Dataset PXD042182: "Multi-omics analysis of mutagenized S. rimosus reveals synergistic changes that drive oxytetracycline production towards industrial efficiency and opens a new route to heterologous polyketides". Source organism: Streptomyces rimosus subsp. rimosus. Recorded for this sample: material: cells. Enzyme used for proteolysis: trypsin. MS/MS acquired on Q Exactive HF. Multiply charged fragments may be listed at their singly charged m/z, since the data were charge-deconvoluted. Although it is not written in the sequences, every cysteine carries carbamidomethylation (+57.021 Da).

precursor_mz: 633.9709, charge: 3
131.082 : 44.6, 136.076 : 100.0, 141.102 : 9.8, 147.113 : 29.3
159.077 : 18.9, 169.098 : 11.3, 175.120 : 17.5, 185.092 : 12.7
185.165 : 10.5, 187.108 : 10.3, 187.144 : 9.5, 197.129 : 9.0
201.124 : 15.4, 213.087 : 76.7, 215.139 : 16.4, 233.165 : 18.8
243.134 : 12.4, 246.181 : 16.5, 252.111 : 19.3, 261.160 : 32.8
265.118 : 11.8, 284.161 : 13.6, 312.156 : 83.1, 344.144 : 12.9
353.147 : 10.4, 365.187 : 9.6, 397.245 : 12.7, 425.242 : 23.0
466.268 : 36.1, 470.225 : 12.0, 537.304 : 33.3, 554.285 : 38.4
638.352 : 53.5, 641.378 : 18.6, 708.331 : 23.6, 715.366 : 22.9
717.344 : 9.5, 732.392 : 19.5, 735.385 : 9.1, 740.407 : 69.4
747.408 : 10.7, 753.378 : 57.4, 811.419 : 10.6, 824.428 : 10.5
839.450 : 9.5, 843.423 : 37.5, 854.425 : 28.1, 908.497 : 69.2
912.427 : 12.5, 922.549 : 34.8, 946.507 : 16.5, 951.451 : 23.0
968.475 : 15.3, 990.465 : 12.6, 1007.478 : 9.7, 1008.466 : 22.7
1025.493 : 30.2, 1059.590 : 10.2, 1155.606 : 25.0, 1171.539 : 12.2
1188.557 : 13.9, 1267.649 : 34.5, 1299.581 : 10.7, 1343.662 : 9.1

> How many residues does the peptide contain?
18 residues long.

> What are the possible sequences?
* SAPDVIEYGNTDTAGYVK - secure

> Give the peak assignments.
[(147.113, "y1"), (246.181, "y2"), (466.268, "y4"), (537.304, "y5"), (638.352, "y6"), (753.378, "y7"), (854.425, "y8"), (968.475, "y9"), (1025.493, "y10"), (1188.557, "y11"), (159.077, "b2"), (470.225, "b5"), (951.451, "y9-NH3"), (1007.478, "y10-H2O"), (1008.466, "y10-NH3"), (1171.539, "y11-NH3"), (1299.581, "y12-H2O"), (353.147, "b4-H2O"), (131.082, "a2"), (312.156, "internal PDV"), (425.242, "internal PDVI"), (554.285, "internal PDVIE"), (717.344, "internal PDVIEY"), (136.076, "Imm-Y")]